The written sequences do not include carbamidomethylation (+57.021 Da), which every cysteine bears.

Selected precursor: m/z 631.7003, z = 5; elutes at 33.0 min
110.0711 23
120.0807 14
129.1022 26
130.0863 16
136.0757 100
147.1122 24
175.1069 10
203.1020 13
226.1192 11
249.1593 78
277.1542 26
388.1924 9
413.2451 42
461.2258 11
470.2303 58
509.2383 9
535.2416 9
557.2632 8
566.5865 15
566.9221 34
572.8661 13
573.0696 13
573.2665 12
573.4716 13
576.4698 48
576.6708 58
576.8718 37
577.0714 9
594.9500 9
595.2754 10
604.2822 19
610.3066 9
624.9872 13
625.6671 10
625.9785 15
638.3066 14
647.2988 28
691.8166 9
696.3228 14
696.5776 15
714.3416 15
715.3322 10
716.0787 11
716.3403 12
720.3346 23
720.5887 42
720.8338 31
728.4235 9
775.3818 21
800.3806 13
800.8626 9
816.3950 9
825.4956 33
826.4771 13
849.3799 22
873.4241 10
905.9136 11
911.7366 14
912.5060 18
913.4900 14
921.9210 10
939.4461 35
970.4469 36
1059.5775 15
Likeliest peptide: YLPPQTVDHINQEHEGDLEPQTHDVDK
Confidence: low, 60%
Observed mass: 3153.465 Da
Labelled peaks:
147.1122,y1
714.3416,y6
939.4461,y8
470.2303,y8^2+
576.4698,y25^5+
277.1542,b2
696.3228,b18^3+
129.1022,y1-18
130.0863,y1-17
595.2754,y5-18
461.2258,y8-18^2+
249.1593,a2
110.0711,imm H
136.0757,imm Y
576.6708,y25^5+ isotope
576.8718,y25^5+ 2nd isotope
577.0714,y25^5+ 3rd isotope

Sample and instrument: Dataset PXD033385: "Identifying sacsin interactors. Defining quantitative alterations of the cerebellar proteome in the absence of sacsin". Species listed for the study: Homo sapiens and Mus musculus. Experimental condition: strain: C57BL/6; material: cerebellum; genotype: Sacs knockout; extract: whole tissue lysate (8 M urea); method: Orbitrap Exploris 480. enzyme=trypsin. Fragmentation technique: HCD.